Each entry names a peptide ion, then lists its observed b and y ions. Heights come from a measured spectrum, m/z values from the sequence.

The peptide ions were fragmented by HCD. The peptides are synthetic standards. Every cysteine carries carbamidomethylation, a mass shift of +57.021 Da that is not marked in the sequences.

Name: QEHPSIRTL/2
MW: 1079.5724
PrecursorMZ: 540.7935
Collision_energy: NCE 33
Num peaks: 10
132.102 5 y1
258.108 3 b2
343.713 5 y6(2+)
389.251 4 y3
395.167 7 b3
412.243 14 y7(2+)
475.246 5 b8(2+)
589.367 8 y5
686.420 100 y6
823.478 16 y7

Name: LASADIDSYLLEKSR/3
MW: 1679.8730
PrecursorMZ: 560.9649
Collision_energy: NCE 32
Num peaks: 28
175.119 6 y1
185.128 56 b2
262.151 14 y2
272.160 10 b3
316.690 2 y5(2+)
343.198 1 b4
373.232 4 y6(2+)
390.246 23 y3
454.764 3 y7(2+)
458.225 5 b5
498.280 18 y8(2+)
519.289 39 y4
555.793 30 y9(2+)
612.335 37 y10(2+)
632.373 54 y5
669.849 54 y11(2+)
705.367 31 y12(2+)
745.457 50 y6
748.883 100 y13(2+)
753.888 6 b14(2+)
784.402 42 y14(2+)
908.520 27 y7
936.431 1 b9
995.552 48 y8
1110.579 80 y9
1223.663 12 y10
1338.690 10 y11
1409.727 1 y12

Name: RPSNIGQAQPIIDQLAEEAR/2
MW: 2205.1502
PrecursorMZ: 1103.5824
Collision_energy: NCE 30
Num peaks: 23
175.119 10 y1
246.156 10 y2
375.199 9 y3
504.241 11 y4
575.278 16 y5
625.342 4 b6
688.362 8 y6
753.400 6 b7
816.421 20 y7
824.437 11 b8
931.448 23 y8
952.496 18 b9
1025.532 12 y19(2+)
1044.532 15 y9
1157.616 4 y10
1162.633 3 b11
1254.669 100 y11
1275.717 3 b12
1382.727 23 y12
1453.765 28 y13
1581.823 7 y14
1638.845 37 y15
1751.929 6 y16

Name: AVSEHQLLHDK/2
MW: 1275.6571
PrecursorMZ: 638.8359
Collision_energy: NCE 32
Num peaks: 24
147.113 22 y1
171.113 46 b2
258.145 14 b3
262.140 65 y2
387.187 3 b4
399.199 53 y3
445.746 56 y7(2+)
508.270 9 b9(2+)
510.267 9 y8(2+)
512.283 28 y4
524.246 18 b5
553.783 100 y9(2+)
565.783 31 b10(2+)
603.317 26 y10(2+)
625.367 30 y5
652.305 28 b6
753.425 31 y6
765.389 32 b7
878.473 43 b8
890.484 45 y7
1015.532 18 b9
1019.527 15 y8
1106.559 64 y9
1130.559 14 b10

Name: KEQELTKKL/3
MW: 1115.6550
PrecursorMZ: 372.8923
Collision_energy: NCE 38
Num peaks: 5
132.102 29 y1
260.197 100 y2
386.203 29 b3
489.340 19 y4
515.246 22 b4

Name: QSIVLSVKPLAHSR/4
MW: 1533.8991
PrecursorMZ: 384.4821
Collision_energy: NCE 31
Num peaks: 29
175.119 6 y1
200.109 8 y3(2+)
216.098 1 b2
227.466 1 y6(3+)
235.627 2 y4(2+)
262.151 14 y2
270.164 1 y7(3+)
292.169 2 y5(2+)
303.187 1 y8(3+)
329.182 2 b3
332.198 11 y9(3+)
340.696 29 y6(2+)
369.893 13 y10(3+)
399.210 14 y3
402.915 5 y11(3+)
404.743 33 y7(2+)
428.250 1 b4
454.270 4 b13(3+)
454.277 4 y8(2+)
470.247 17 y4
497.793 40 y9(2+)
554.335 26 y10(2+)
583.331 10 y5
603.870 8 y11(2+)
680.384 100 y6
727.435 1 b7
808.479 9 y7
907.547 1 y8
994.579 2 y9

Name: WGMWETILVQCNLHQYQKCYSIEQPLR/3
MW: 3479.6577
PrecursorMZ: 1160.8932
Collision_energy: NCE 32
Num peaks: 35
175.119 19 y1
244.108 100 b2
288.203 4 y2
375.149 59 b3
385.256 34 y3
513.314 35 y4
561.228 19 b4
642.357 20 y5
690.270 20 b5
755.441 6 y6
791.318 8 b6
792.896 4 y12(2+)
842.473 22 y7
856.925 6 y13(2+)
904.402 12 b7
925.454 19 y14(2+)
981.996 7 y15(2+)
1005.536 31 y8
1017.486 7 b8
1039.018 8 y16(2+)
1119.033 29 y17(2+)
1165.567 36 y9
1183.062 35 y18(2+)
1232.597 59 y19(2+)
1238.572 6 b19(2+)
1289.139 65 y20(2+)
1293.662 16 y10
1345.681 27 y21(2+)
1396.205 31 y22(2+)
1421.721 19 y11
1460.726 30 y23(2+)
1553.766 9 y24(2+)
1584.784 19 y12
1712.842 16 y13
1849.901 6 y14

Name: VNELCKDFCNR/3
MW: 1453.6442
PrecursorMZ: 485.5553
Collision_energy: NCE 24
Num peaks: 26
175.119 1 y1
214.119 21 b2
225.100 1 y3(2+)
289.162 3 y2
298.634 1 y4(2+)
343.161 7 b3
356.148 1 y5(2+)
372.689 1 b6(2+)
420.195 6 y6(2+)
430.203 1 b7(2+)
449.193 10 y3
456.245 1 b4
500.210 49 y7(2+)
503.737 1 b8(2+)
556.752 35 y8(2+)
596.261 8 y4
616.276 1 b5
621.274 70 y9(2+)
678.295 100 y10(2+)
711.288 10 y5
744.371 1 b6
839.383 4 y6
859.398 1 b7
999.414 3 y7
1006.466 1 b8
1112.498 1 y8

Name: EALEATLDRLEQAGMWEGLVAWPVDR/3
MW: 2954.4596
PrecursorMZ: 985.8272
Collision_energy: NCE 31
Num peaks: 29
175.119 57 y1
201.087 21 b2
290.146 5 y2
314.171 15 b3
443.214 16 b4
486.267 100 y4
514.251 6 b5
615.298 9 b6
672.346 70 y5
685.352 8 b12(2+)
720.870 12 b13(2+)
743.383 79 y6
749.381 20 b14(2+)
842.452 49 y7
955.536 10 y8
972.462 12 b17(2+)
999.511 10 b9
1012.557 64 y9
1112.595 11 b10
1114.549 18 y19(2+)
1141.600 32 y10
1221.615 16 y21(2+)
1241.637 25 b11
1257.134 14 y22(2+)
1327.679 19 y11
1369.696 14 b12
1440.733 15 b13
1497.754 14 b14
1628.795 24 b15